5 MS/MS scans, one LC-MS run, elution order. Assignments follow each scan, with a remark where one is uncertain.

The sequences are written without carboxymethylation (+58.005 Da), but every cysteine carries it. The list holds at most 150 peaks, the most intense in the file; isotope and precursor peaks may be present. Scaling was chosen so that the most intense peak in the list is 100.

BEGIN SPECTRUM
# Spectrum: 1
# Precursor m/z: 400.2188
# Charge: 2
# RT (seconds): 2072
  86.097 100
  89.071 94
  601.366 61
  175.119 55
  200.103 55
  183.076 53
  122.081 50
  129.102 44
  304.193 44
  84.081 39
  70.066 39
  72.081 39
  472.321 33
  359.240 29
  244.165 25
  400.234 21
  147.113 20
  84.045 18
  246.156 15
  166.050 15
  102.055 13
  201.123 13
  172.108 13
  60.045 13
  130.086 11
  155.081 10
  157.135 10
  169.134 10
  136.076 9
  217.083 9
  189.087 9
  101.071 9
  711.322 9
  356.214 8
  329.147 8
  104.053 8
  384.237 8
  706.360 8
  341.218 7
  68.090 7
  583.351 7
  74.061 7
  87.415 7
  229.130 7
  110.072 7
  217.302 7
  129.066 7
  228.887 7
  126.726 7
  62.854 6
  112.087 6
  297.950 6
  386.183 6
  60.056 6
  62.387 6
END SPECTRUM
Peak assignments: no assignments
Peptide call: no reliable match

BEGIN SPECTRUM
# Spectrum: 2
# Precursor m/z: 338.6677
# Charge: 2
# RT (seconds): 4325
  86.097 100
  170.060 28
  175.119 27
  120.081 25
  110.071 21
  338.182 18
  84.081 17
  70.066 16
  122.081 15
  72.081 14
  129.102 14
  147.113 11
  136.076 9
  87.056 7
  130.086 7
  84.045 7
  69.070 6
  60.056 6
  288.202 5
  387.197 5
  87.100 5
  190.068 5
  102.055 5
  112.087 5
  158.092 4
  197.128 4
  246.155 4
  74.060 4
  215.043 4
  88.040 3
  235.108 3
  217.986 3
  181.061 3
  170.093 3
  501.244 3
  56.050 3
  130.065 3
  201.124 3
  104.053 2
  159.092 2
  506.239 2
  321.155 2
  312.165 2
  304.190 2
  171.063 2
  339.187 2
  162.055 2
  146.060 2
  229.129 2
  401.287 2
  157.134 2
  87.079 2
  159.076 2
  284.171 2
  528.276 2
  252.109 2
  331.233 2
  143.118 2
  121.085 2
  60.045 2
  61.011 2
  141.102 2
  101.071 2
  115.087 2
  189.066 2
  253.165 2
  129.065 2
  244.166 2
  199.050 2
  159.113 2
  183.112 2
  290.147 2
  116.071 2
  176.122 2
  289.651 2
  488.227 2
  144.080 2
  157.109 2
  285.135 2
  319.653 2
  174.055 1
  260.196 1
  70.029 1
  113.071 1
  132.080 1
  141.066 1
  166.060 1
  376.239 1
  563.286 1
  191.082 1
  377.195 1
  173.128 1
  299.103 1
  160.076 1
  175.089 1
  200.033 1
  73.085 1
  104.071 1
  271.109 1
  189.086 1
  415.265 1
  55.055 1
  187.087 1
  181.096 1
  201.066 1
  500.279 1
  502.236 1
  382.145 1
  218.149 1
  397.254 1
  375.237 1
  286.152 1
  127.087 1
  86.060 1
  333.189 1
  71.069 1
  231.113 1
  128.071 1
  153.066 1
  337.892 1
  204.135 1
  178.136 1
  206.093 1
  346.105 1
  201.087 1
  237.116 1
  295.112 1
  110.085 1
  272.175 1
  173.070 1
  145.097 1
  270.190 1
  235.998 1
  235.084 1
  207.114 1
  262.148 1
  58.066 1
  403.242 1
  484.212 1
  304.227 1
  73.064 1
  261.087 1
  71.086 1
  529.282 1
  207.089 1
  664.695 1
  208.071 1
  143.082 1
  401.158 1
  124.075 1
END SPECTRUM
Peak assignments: no assignments
Peptide call: none found

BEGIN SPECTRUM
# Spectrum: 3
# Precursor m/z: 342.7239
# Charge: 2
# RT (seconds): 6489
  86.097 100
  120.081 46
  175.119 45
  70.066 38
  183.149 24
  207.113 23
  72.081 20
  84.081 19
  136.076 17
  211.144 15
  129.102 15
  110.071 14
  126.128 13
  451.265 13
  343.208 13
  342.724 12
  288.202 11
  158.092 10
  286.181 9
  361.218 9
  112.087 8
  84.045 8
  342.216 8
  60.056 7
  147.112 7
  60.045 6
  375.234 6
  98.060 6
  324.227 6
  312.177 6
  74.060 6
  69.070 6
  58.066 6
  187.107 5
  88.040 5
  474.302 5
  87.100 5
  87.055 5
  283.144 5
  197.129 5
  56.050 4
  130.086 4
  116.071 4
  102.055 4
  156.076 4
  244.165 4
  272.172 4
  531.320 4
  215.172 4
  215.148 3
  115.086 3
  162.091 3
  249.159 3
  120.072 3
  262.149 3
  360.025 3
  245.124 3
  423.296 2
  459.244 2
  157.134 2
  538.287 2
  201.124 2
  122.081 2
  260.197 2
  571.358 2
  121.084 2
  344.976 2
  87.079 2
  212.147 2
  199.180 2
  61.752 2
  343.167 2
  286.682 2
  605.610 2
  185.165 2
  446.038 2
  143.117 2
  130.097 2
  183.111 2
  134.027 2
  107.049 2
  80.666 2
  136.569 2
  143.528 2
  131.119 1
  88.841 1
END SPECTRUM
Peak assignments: no assignments
Peptide call: no reliable match

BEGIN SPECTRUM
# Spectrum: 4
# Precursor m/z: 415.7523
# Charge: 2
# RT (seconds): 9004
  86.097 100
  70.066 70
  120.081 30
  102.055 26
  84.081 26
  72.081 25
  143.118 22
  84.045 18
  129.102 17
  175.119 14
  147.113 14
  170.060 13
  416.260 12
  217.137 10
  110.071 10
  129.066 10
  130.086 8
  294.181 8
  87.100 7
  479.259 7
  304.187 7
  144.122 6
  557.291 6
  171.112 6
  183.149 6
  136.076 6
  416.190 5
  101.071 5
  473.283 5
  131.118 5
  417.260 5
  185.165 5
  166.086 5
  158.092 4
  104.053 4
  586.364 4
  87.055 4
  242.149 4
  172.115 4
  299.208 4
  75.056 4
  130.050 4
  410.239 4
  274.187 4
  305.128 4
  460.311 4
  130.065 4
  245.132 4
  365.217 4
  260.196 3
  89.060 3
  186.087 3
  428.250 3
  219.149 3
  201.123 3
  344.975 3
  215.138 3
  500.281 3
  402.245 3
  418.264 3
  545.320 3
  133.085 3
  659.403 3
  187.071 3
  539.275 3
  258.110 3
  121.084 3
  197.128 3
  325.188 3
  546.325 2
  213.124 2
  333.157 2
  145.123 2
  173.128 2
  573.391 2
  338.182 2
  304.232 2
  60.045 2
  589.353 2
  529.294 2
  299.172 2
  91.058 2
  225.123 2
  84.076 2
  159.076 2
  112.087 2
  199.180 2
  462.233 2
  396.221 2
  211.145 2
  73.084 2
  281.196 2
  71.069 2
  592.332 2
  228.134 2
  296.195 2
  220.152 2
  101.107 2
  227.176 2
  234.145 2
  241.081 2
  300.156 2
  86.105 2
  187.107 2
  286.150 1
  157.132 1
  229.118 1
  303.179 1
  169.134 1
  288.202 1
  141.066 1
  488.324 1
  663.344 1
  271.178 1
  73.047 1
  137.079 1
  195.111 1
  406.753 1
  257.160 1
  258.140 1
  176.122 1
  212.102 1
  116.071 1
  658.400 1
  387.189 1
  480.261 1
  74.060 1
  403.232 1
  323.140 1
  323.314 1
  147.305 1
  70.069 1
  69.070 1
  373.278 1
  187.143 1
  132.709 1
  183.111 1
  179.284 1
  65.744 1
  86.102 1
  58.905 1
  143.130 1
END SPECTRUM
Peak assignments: no assignments
Peptide call: no peptide assigned
Part of the spectrum fits: KAVEEPLNAFK (3+, m/z 415.90): y1 147.113, y2 294.181, b3 299.208, y3 365.217, b4 428.250, y4 479.259, b5 557.291

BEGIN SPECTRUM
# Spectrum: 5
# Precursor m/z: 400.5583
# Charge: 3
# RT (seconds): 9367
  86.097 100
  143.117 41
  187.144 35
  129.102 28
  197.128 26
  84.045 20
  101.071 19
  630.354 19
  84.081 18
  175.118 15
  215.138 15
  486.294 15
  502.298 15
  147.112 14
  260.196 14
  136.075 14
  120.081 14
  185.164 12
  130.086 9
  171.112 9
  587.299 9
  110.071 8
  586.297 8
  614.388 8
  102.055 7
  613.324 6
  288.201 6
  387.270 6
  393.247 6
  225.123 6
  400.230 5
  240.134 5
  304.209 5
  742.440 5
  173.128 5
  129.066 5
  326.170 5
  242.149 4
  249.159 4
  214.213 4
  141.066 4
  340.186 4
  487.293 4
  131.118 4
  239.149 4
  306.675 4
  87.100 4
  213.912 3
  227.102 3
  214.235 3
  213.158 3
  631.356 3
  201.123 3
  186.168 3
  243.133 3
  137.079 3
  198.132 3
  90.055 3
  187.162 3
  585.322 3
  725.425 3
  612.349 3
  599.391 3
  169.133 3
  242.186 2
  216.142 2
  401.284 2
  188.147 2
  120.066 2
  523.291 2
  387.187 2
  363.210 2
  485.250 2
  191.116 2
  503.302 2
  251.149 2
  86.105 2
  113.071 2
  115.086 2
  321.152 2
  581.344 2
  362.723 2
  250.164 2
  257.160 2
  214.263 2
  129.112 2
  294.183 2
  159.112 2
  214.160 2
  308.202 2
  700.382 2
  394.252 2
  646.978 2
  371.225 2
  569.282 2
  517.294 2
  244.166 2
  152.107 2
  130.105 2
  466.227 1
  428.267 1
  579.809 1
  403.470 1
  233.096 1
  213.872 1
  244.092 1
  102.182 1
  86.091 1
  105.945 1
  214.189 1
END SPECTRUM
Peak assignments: no assignments
Peptide call: unidentified

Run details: Species listed for the study: Callithrix jacchus and Mus musculus. Postsynaptic density purified by differential and sucrose gradient centrifugation; reduction, carboxymethylation, desalting, trypsin digestion; nano-LC C18 250 min gradient on Q Exactive HF-X, positive mode, top-10 data-dependent acquisition, label-free quantification. Sample conditions: health: normal; time: adult; extract: postsynaptic density fraction. The sample was digested using trypsin. Fragment spectra were generated by HCD and measured on Q Exactive HF-X.